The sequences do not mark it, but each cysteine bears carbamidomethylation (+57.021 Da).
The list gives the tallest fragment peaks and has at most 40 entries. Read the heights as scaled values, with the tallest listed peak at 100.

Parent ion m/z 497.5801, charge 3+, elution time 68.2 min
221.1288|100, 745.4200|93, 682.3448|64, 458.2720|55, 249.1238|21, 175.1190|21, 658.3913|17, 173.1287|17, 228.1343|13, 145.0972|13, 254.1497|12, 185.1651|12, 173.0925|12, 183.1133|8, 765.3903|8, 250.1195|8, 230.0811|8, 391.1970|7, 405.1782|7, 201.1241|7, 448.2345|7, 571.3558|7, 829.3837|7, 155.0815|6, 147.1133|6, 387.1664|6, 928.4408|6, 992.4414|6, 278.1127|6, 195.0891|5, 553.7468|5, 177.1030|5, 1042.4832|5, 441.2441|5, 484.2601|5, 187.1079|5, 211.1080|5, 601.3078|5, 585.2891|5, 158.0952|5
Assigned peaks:
145.0972,a2
155.0815,b2-H2O
158.0952,y1-NH3
173.0925,b2
175.1190,y1
254.1497,b3-H2O
391.1970,internal LNY
448.2345,y3
553.7468,y8++
585.2891,y4
682.3448,y5
829.3837,y6
928.4408,y7-CH4SO
992.4414,y7
1042.4832,y8-CH4SO
Peptide call: ATVLNYM(ox)PHCIR (confidence 99%)
Modifications: oxidation on M7
Share of listed intensity explained: 29%
Backbone bonds with an ion: 8 of 11
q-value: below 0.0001

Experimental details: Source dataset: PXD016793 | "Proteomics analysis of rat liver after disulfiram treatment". The sample originates from Rattus norvegicus. The sample: strain: Sprague-Dawley; material: liver; treatment: none (standard diet alone); dose: 0 mg/kg body weight; medium: standard diet; time: 12 weeks. Proteins were cut into peptides with trypsin. Instrument = Q Exactive; fragmentation = HCD.